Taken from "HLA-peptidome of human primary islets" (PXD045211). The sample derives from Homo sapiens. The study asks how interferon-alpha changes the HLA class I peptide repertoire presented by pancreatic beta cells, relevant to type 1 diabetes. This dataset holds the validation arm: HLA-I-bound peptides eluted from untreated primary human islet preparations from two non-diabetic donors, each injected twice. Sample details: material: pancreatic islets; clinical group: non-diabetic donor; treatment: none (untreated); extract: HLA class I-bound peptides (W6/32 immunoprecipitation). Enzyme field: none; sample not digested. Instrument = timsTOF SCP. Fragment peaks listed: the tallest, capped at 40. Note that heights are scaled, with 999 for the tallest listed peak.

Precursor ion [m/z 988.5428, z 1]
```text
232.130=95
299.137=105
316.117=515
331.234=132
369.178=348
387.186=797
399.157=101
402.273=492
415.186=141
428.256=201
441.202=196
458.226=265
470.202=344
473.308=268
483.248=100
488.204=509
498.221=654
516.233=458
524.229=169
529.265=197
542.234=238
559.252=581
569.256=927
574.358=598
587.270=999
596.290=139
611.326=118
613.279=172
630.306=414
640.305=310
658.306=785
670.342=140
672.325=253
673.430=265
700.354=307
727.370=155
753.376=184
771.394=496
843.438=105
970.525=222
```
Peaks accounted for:
316.117 → b3
331.234 → y3
387.186 → a4
402.273 → y4
415.186 → b4
473.308 → y5
498.221 → b5-H2O
516.233 → b5
569.256 → b6-H2O
574.358 → y6
587.270 → b6
630.306 → a7
640.305 → b7-H2O
658.306 → b7
673.430 → y7
753.376 → b8-H2O
771.394 → b8
970.525 → p-H2O
Proposed sequence: AEDVTAALAK
P(correct): 99%
Alternatives: nothing close
Mods: none
Calculated mass: 987.5237 Da
Bonds covered: 6 of 9
From protein: Microtubule-associated protein 2 (MAP2, P11137)
Protein positions: 1815-1824
Species: Homo sapiens
Observed mass: 987.536 Da
Order not fixed by the main ion series: A1-D3, A9-K10